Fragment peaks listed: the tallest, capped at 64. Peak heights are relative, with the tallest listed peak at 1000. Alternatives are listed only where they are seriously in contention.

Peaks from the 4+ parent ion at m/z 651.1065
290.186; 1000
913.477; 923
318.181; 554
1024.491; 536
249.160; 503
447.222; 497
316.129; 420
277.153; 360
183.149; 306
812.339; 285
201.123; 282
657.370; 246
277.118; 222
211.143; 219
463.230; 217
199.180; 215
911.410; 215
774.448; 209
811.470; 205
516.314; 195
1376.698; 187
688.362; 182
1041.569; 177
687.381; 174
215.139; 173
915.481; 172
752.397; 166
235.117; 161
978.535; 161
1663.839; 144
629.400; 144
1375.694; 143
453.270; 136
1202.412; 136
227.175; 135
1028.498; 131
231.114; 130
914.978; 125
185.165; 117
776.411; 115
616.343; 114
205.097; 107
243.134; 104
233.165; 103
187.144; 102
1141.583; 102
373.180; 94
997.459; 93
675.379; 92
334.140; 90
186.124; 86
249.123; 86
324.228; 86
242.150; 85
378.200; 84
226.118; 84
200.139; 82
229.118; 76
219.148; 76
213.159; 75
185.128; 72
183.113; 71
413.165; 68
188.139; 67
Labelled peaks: [(616.343, "y5"), (687.381, "y6 +A"), (913.477, "y8 +PE"), (1028.498, "y9 +D"), (1141.583, "y10 +L"), (1375.694, "y12 +PH"), (688.362, "y12(2+)"), (186.124, "b1 +[+57.0215]-K"), (675.379, "b5"), (774.448, "b6 +V"), (657.370, "b5-18"), (1376.698, "y12 isotope")]
Peptide: [+57.0215]-KIQFTVPLLEPHLDPEAAEQIR
Confidence: very low, 35%
Neutral mass: 2600.397 Da

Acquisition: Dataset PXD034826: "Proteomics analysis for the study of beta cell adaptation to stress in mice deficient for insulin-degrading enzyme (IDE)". Taxonomy: Mus musculus. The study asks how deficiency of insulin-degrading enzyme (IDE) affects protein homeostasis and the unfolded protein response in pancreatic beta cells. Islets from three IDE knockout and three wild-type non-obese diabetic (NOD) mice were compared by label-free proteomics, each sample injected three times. Proteins were cut into peptides with trypsin. Instrument: timsTOF. Fragment m/z values are singly charged equivalents where a charge could be assigned, and as recorded otherwise.